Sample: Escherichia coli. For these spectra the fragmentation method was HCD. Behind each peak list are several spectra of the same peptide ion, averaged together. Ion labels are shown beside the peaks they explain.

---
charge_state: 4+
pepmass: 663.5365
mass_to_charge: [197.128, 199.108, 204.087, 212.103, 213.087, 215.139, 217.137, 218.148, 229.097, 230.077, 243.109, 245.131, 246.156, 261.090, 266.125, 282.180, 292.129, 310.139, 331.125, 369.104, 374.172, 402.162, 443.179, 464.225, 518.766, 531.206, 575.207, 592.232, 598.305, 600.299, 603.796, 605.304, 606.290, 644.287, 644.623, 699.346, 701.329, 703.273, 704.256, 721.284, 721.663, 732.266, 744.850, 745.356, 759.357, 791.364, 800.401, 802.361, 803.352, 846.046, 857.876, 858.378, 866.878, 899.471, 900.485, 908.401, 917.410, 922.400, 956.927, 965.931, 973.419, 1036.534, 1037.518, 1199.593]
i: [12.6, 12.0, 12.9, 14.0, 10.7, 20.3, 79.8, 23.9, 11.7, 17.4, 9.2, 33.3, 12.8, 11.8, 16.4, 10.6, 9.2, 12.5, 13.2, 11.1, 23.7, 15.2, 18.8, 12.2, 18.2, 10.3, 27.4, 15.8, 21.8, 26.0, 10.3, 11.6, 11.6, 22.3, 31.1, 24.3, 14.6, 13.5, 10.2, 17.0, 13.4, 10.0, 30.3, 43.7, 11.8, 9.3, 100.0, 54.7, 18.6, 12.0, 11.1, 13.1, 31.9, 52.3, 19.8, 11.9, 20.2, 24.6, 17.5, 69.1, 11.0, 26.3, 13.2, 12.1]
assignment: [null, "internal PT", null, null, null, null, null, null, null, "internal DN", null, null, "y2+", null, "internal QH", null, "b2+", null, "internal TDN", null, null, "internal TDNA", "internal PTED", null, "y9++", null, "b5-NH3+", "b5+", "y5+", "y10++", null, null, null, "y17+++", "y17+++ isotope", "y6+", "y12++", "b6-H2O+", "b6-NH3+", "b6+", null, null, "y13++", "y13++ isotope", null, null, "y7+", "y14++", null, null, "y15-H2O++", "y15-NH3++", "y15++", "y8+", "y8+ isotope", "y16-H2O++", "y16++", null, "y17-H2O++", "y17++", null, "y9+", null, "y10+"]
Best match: W(+3.99)TDNAEPTEDSSDYHVTTSQHAR
Estimated confidence: 99%
Molecular formula: C109H159N33O45
Theoretical neutral mass: 2650.1168 Da
Explained intensity: 65%
Backbone bonds with an ion: 15 of 22
Protein's organism: Escherichia coli